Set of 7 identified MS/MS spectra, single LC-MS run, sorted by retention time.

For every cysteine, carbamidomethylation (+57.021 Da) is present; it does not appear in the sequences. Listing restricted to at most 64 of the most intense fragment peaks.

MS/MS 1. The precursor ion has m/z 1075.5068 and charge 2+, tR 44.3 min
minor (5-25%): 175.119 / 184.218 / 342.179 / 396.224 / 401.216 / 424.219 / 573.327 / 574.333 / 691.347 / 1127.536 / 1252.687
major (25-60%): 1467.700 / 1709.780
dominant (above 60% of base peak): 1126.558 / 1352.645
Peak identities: y1 at 175.119, b4 at 342.179, y3 at 401.216, b5-NH3 at 424.219, y10 at 1126.558, y12 at 1352.645, y13 at 1467.700, y16 at 1709.780
Top candidate: GAVNVGGQDPEPGQDLSQPER
Conf.: probable, 90%
Precursor mass error: -2.1 ppm | Cleavages seen: 7 of 20 | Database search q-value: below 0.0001

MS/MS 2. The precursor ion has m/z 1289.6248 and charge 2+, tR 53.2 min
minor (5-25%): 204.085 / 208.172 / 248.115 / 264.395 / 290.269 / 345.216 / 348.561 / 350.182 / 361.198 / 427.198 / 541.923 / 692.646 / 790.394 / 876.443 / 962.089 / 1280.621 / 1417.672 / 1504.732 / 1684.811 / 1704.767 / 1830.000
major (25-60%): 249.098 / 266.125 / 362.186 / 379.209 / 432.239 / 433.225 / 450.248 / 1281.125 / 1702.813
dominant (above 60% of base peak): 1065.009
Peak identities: b2-H2O at 248.115, b2-NH3 at 249.098, b2 at 266.125, y3 at 345.216, b3-H2O at 361.198, b3-NH3 at 362.186, b3 at 379.209, y4 at 432.239, b4-NH3 at 433.225, b4 at 450.248, y8 at 790.394, b8 at 876.443, y21(2+) at 1065.009, precursor-H2O(2+) at 1280.621, precursor-NH3(2+) at 1281.125, y14 at 1417.672, y15 at 1504.732, y17-H2O at 1684.811, y17 at 1702.813
Top candidate: QHLAPPTMPTSPSSEQVGEATSPTK
Conf.: probable, 90%
Precursor mass error: -1.2 ppm | Cleavages seen: 9 of 24 | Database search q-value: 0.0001

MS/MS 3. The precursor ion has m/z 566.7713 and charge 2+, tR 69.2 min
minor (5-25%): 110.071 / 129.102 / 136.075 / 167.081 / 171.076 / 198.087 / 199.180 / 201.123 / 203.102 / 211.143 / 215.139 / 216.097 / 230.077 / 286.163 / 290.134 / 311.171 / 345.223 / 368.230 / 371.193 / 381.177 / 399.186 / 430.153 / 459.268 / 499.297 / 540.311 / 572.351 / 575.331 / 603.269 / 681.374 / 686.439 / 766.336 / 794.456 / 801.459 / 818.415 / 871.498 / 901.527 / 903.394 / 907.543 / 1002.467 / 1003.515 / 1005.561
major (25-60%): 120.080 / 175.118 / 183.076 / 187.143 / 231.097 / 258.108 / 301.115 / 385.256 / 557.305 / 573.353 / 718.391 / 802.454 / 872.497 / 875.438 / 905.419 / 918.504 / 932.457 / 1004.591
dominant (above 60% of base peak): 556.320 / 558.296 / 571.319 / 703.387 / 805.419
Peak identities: Imm-F at 120.080, y1 at 175.118, b2-H2O at 183.076, internal-GGD at 230.077, b3 at 258.108, internal-AGGD at 301.115, y3-NH3 at 368.230, y3 at 385.256, b5 at 430.153, y4 at 499.297, y5 at 556.320, y6 at 703.387, y7 at 818.415, y8 at 875.438, y9 at 932.457
Top candidate: [+42.0106]-SAGGDFGNPLR
Conf.: confident, 99%
Precursor mass error: -2.5 ppm | Cleavages seen: 8 of 10 | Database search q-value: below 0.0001
Likely interfering peptide: QSISFPEGLR (2+, m/z 567.30): b2 at 216.097, y3 at 345.223, y5 at 571.319, y6 at 718.391, y7 at 805.419, y8 at 918.504

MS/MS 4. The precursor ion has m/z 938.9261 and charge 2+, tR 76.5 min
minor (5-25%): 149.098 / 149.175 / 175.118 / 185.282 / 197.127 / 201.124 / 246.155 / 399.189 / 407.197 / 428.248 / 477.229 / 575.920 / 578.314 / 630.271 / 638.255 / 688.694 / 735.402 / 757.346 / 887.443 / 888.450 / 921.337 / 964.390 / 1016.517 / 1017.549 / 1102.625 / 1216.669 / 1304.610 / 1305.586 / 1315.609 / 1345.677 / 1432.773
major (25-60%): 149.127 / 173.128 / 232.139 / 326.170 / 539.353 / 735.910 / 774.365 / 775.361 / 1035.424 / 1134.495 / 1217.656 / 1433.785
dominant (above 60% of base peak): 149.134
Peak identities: y1 at 175.118, a2 at 201.124, y2 at 232.139, b7 at 630.271, y8 at 964.390, y9 at 1035.424, y10 at 1134.495, y12 at 1304.610
Top candidate: IDEGSAGLVASCWSPDGR
Conf.: probable, 90%
Precursor mass error: -2.4 ppm | Cleavages seen: 7 of 17 | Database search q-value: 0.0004

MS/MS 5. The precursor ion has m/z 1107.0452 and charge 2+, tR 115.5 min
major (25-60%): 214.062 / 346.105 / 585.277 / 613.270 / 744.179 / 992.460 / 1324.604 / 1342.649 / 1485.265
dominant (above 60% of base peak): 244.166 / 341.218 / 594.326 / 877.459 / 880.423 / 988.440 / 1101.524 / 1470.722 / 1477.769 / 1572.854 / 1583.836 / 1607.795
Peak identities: y2 at 244.166, b3-NH3 at 346.105, b6-NH3 at 613.270, y15(2+) at 877.459, y8 at 988.440, y9 at 1101.524, y11 at 1342.649, y12 at 1470.722
Top candidate: QM[+15.9949]SPGIIQQLLSCSCHLPK
Conf.: probable, 90%
Precursor mass error: -2.0 ppm | Cleavages seen: 6 of 18 | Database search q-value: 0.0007

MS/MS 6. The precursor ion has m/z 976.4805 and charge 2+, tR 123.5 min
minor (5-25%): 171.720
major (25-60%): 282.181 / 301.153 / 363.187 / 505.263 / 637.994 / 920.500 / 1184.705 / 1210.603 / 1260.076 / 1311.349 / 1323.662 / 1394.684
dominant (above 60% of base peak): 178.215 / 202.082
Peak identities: b2 at 202.082, b3 at 301.153, y3 at 363.187, y5 at 505.263, y11 at 1210.603, y12 at 1323.662
Top candidate: SNVEQALNTFTEIAASEK
Conf.: probable, 90%
Precursor mass error: -3.6 ppm | Cleavages seen: 6 of 17 | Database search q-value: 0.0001

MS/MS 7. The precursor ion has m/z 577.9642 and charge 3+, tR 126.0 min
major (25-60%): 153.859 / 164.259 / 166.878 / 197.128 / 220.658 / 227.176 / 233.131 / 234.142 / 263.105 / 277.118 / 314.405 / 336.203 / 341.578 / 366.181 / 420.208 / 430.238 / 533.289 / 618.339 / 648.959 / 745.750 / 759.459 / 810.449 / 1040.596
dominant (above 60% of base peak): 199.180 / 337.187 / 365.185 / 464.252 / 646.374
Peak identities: a2 at 199.180, b2 at 227.176, y2 at 234.142, y4 at 420.208, y5 at 533.289, y6 at 646.374, y7 at 759.459
Top candidate: LIANDDMAELLLGESK
Conf.: probable, 90%
Precursor mass error: -3.0 ppm | Cleavages seen: 6 of 15 | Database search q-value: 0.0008

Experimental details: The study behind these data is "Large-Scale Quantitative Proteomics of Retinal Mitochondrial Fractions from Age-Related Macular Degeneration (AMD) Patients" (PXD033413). Source species: Homo sapiens. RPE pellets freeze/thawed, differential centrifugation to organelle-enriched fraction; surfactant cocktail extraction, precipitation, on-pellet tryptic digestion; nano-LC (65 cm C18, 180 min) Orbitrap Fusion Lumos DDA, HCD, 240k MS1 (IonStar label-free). Sample details: material: retinal pigment epithelium, organelle-enriched fraction; clinical group: early AMD (Minnesota Grading System stage 2). Cleaved with trypsin. The instrument was Orbitrap Fusion Lumos.